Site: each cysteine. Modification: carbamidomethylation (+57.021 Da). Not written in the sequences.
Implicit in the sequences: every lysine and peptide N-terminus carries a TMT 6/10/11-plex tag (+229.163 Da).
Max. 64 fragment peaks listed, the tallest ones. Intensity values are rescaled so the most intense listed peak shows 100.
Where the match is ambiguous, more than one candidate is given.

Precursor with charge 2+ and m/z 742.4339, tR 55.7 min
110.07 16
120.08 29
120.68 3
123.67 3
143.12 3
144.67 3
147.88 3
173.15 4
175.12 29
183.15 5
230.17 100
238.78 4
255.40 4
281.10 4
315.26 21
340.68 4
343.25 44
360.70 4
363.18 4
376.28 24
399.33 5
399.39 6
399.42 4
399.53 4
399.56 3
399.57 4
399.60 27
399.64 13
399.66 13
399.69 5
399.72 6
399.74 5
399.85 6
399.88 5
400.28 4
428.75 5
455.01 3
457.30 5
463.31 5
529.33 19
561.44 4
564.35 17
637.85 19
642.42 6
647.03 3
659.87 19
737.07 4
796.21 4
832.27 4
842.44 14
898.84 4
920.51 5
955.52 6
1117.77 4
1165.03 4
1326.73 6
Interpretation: LWIYDTSK
Assignment confidence: very high, 99%
Molecular formula: C65[13C]8H112N12[15N]2O18
Intensity explained: 45%
Backbone bonds with an ion: 6 of 7
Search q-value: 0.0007
Residues whose order the peaks leave open: Y4-D5
Annotated peaks: 376.28 y1, 463.31 y2, 564.35 y3, 842.44 y5, 955.52 y6, 343.25 b1, 529.33 b2, 642.42 b3, 920.51 b5, 315.26 a1, 230.17 cleaved tag

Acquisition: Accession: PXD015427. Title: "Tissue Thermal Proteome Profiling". This one is from Rattus norvegicus. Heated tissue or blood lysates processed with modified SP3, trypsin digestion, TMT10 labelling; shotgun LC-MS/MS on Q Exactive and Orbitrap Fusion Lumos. The protease used was trypsin. Tandem mass spectra were obtained by HCD.